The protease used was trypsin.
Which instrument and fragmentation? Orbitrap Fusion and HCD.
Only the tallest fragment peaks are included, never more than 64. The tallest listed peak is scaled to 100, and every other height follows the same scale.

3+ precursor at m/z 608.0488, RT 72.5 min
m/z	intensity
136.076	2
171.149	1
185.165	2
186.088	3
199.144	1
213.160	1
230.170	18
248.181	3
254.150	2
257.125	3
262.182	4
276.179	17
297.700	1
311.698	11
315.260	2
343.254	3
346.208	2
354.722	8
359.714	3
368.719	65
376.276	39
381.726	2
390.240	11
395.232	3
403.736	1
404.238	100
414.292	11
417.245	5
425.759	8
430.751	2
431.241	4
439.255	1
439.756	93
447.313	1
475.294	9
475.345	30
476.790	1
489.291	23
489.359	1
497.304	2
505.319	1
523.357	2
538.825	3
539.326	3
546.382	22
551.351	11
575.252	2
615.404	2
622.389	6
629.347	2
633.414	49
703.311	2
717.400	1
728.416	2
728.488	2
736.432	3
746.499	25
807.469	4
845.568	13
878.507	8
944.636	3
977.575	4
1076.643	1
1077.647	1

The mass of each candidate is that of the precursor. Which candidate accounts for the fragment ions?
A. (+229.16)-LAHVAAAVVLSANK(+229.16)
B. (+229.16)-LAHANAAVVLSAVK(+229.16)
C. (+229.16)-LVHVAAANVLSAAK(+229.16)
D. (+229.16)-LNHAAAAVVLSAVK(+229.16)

Chosen: B ((+229.16)-LAHANAAVVLSAVK(+229.16)).

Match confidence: 0.99
Ions assigned:
mz,ion
404.238,b6^2
439.756,b7^2
368.719,b5^2
633.414,y4
376.276,y1
475.345,y2
746.499,y5
489.291,b8^2
546.382,y3
230.170,cleaved tag
276.179,b3^2
845.568,y6
551.351,b3
414.292,b2
311.698,b4^2
878.507,b7
622.389,b4
807.469,b6
431.241,b7-NH3^2
977.575,b8
539.326,b9^2 isotope
257.125,int. ANA
343.254,b1
944.636,y7
736.432,b5
538.825,b9^2
186.088,int. AN
395.232,b6-H2O^2
359.714,b5-H2O^2
185.165,int. VL-CO
523.357,a3
615.404,y4-H2O
430.751,b7-H2O^2
728.488,y5-H2O
315.260,a1
1077.647,b9 isotope
171.149,int. VV-CO
199.144,int. VV
213.160,int. VL
1076.643,b9